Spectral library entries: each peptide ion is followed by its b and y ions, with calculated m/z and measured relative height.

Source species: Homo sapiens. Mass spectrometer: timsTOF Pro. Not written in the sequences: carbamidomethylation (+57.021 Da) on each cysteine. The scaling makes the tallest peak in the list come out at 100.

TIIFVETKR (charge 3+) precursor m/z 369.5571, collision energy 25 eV
779.441,100(y6) 446.766,99(y7++) 404.262,89(y3) 533.304,81(y4) 632.373,77(y5)

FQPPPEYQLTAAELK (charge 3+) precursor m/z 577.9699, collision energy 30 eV
728.888,100(y13++) 632.361,90(y6) 531.314,86(y5) 470.240,78(b4) 680.361,62(y12++) 260.197,61(y2) 631.835,58(y11++) 276.134,54(b2) 460.277,50(y4) 745.445,48(y7)
859.398,46(b7) 873.504,30(y8) 567.293,25(b5) 1100.541,22(b9) 696.335,17(b6) 389.239,15(y3) 518.787,6(y9++)

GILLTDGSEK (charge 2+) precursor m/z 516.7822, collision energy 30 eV
420.209,100(y4) 276.155,77(y2) 862.452,71(y8) 749.368,69(y7) 636.284,46(y6) 613.356,26(b6)

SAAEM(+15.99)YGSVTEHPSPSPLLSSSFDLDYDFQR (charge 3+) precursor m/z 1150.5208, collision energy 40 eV
669.255,100(b6) 728.336,91(y5) 985.962,78(b19++) 993.976,69(y17++) 1304.100,68(b25++) 901.933,67(y15++) 1071.474,66(y8) 824.351,65(b16++) 872.878,55(b17++) 912.377,55(b9)
843.363,52(y6) 1247.558,52(b24++) 450.246,48(y3) 813.308,47(b8) 506.192,44(b5) 956.447,35(y7) 565.273,33(y4) 1037.492,30(y18++) 1391.154,28(y25++) 1269.593,24(y22++)
1479.639,19(y12) 359.156,8(b4)

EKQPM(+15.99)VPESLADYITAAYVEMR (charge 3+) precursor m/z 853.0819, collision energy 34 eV
752.853,100(b13++) 697.334,96(y5) 940.456,93(y8) 534.270,90(y4) 671.321,85(b12++) 386.203,79(b3) 768.371,79(y6) 1012.488,72(b18++) 527.273,71(y9++) 839.408,68(y7)
914.943,68(y16++) 578.289,65(b10++) 809.395,62(b14++) 613.808,59(b11++) 521.747,55(b9++) 859.919,54(b15++) 470.731,46(y8++) 964.477,46(y17++) 895.438,45(b16++) 630.292,43(b5)
435.202,39(y3) 1053.540,38(y9) 729.360,35(b6) 1086.521,34(y19++) 1037.995,30(y18++) 1155.571,30(b10) 1226.609,28(b11) 1331.630,27(y11) 1062.022,24(b19++) 826.413,23(b7)
1402.667,16(y12) 1341.635,13(b12) 930.956,7(b17++)

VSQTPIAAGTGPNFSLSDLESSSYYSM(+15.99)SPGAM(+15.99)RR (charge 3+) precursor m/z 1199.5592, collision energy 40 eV
870.869,100(y15++) 1415.126,97(y26++) 512.737,77(y9++) 768.425,75(b8) 626.351,67(b6) 1307.581,62(y23++) 513.267,54(b5) 926.494,47(b10) 1386.616,45(y25++) 416.214,43(b4)
697.388,37(b7) 1187.530,36(y10)

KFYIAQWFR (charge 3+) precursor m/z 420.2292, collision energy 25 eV
322.187,100(y2) 623.355,78(b5) 508.267,57(y3) 439.234,55(b3) 751.414,45(b6) 636.325,40(y4) 707.362,27(y5)

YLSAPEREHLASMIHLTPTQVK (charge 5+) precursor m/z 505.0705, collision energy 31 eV
542.265,100(b9++) 673.388,80(y6) 786.472,55(y7) 572.340,41(y5) 1083.522,36(b9) 1485.715,8(b13)

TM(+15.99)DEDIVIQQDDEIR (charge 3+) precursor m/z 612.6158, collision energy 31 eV
608.187,100(b5) 775.358,99(y6) 647.299,81(y5) 820.339,67(b7) 903.417,64(y7) 249.090,63(b2) 493.160,59(b4) 532.273,57(y4) 452.212,47(y7++) 1016.501,46(y8)
364.117,32(b3) 721.271,23(b6) 417.246,23(y3) 933.423,22(b8) 1115.569,20(y9) 288.203,18(y2) 794.378,9(y13++)